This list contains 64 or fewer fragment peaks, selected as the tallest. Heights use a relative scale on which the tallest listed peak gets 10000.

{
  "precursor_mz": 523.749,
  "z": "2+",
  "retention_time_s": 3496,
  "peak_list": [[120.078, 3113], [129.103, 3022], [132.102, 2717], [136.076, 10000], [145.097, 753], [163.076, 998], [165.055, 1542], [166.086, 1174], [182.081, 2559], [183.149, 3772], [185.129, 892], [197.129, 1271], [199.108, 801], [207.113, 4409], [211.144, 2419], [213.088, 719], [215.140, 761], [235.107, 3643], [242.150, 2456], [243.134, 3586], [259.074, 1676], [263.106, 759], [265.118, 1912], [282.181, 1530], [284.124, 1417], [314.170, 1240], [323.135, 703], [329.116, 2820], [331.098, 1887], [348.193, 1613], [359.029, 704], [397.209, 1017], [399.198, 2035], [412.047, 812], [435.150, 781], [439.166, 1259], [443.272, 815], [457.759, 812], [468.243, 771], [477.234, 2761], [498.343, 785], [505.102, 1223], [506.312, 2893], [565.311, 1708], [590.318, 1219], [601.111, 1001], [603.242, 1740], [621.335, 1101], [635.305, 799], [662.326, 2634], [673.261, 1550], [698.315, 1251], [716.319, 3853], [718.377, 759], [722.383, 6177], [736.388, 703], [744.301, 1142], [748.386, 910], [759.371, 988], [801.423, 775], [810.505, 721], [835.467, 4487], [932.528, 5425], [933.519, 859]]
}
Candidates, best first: {"YALEIQM[Oxidation]Y": "99%"}
PTMs: oxidation on M7 | Chemical formula: C48H71N9O15S | Monoisotopic mass: 1045.4790 Da | Share of listed intensity explained: 29% | Bond coverage: 6 of 7 | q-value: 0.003 | Source protein: COP9 signalosome complex subunit 2 (COPS2, P61201) | Residues: 198-205 | Taxon: Homo sapiens | Order not shown by the fragments: Y1-A2
Fragment matches:
m/z 136.076: immonium Y
m/z 182.081: y1
m/z 207.113: a2
m/z 235.107: b2
m/z 265.118: y2-CH4SO
m/z 314.170: internal ALE
m/z 329.116: y2
m/z 348.193: b3
m/z 439.166: y3-H2O
m/z 477.234: b4
m/z 590.318: b5
m/z 635.305: y5-CH4SO
m/z 718.377: b6
m/z 748.386: y6-CH4SO

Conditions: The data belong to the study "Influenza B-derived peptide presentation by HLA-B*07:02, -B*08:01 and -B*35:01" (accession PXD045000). The biological source of the sample is Homo sapiens. Conditions of this sample: strain: C1R.B*35:01; material: B-lymphoblastoid cells; genotype: transfected with HLA-B*35:01; treatment: uninfected; extract: HLA class I peptides immunopurified with W6/32 antibody; fraction: pool 6. The analysis was done without digesting the sample with a protease. Instrument for these spectra: Q Exactive.